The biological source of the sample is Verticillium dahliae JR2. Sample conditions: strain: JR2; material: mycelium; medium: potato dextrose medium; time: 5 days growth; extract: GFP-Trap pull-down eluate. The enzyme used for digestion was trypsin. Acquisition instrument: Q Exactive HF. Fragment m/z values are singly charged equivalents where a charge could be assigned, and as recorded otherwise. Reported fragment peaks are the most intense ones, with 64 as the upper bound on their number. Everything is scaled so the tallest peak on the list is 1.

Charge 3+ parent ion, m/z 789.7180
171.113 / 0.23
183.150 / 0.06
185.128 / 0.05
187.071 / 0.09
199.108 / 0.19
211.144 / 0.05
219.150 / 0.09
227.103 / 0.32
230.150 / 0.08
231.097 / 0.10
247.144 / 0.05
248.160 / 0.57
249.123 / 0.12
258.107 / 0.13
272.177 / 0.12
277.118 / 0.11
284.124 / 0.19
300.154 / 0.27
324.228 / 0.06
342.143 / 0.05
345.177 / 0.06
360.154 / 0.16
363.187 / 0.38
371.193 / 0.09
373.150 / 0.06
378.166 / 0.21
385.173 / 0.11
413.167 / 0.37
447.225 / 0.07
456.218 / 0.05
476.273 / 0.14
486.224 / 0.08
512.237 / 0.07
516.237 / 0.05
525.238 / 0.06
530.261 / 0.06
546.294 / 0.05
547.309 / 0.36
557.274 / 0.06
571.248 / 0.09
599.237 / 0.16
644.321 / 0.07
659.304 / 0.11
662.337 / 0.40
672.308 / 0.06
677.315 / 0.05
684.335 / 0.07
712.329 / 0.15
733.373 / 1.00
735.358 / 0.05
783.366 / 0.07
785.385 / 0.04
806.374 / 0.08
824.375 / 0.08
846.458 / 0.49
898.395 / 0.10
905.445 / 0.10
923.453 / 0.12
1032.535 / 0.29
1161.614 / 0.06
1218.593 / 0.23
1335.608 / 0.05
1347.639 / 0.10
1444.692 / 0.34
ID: GLEFTEFVPEGEWLADAIDTK [very strong]
Mods: none | Calculated mass: 2366.1318 Da | Measured neutral mass: 2366.132 Da
What each peak is:
- 171.113: b2+
- 185.128: int. LA
- 187.071: int. EG
- 199.108: int. PE-CO
- 219.150: int. FV-CO
- 227.103: int. PE
- 230.150: y2-H2O+
- 231.097: int. TE
- 247.144: int. FV
- 248.160: y2+
- 249.123: int. FT
- 258.107: int. ADA
- 277.118: int. EF
- 284.124: int. PEG
- 300.154: b3+
- 345.177: y3-H2O+
- 360.154: int. EFT-H2O
- 363.187: y3+
- 371.193: int. LADA
- 373.150: int. GEW
- 378.166: int. EFT
- 413.167: int. PEGE
- 447.225: b4+
- 476.273: y4+
- 525.238: int. FTEF
- 530.261: b5-H2O+
- 547.309: y5+
- 644.321: y6-H2O+
- 659.304: b6-H2O+
- 662.337: y6+
- 677.315: b6+
- 712.329: int. PEGEWL
- 733.373: y7+
- 806.374: b7-H2O+
- 824.375: b7+
- 846.458: y8+
- 905.445: b8-H2O+
- 923.453: b8+
- 1032.535: y9+
- 1218.593: y11+
- 1335.608: b12+
- 1347.639: y12+
- 1444.692: y13+